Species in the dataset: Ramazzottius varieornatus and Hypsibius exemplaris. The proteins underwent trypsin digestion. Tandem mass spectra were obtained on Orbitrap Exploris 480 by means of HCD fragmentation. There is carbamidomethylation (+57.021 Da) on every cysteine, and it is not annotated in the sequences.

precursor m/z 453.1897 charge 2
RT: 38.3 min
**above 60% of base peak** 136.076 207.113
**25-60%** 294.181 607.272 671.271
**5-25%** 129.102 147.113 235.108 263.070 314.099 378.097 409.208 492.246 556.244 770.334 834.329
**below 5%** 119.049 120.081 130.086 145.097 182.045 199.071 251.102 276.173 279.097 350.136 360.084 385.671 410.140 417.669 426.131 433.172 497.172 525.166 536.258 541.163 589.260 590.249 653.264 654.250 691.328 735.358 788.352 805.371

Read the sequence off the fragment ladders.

The uncharged mass of the precursor at m/z 453.1897 (2+) is 904.365 Da.

y series | from C-terminus | start H2O + H+ (19.018):
y1 147.113: +128.095 = K
y2 294.181: +147.068 = F
y3 409.208: +115.027 = D
y4 556.244: +147.036 = M(+15.99)
y5 671.271: +115.027 = D
y6 834.329: +163.058 = Y
Subtracting the last y ion from MH+: 71.04 = A

b fragments, read from the N-terminus, starting with one proton (1.007):
b2 235.108: +234.101 = a gap that fits A + Y, or F + S, or H + P (order open)
b3 350.136: +115.028 = D
b4 497.172: +147.036 = M(+15.99)
(MH+ - H2O) less the final b ion: 390.19 = residues not identified by this step

The matched peptide is AYDM[+15.9949]DFK, calculated mass 904.364 Da.

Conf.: 99%
Fragment ions:
| m/z | ion |
|---|---|
| 136.076 | Y immonium |
| 207.113 | a2 |
| 671.271 | y5 |
| 607.272 | y5-64 |
| 294.181 | y2 |
| 770.334 | y6-64 |
| 834.329 | y6 |
| 378.097 | internal-DM[+15.9949]D |
| 556.244 | y4 |
| 147.113 | y1 |
| 129.102 | y1-18 |
| 235.108 | b2 |
| 409.208 | y3 |
| 263.070 | internal-DM[+15.9949] |
| 492.246 | y4-64 |
| 130.086 | y1-17 |
| 541.163 | internal-YDM[+15.9949]D |
| 497.172 | b4 |
| 417.669 | y6^2 |
| 279.097 | internal-YD |
| 120.081 | F immonium |
| 276.173 | y2-18 |
| 653.264 | y5-18 |
| 654.250 | y5-17 |
| 385.671 | y6-64^2 |
| 350.136 | b3 |
| 525.166 | internal-DM[+15.9949]DF |
| 433.172 | b4-64 |
| 251.102 | internal-YD-28 |
| 410.140 | internal-M[+15.9949]DF |
| 426.131 | internal-YDM[+15.9949] |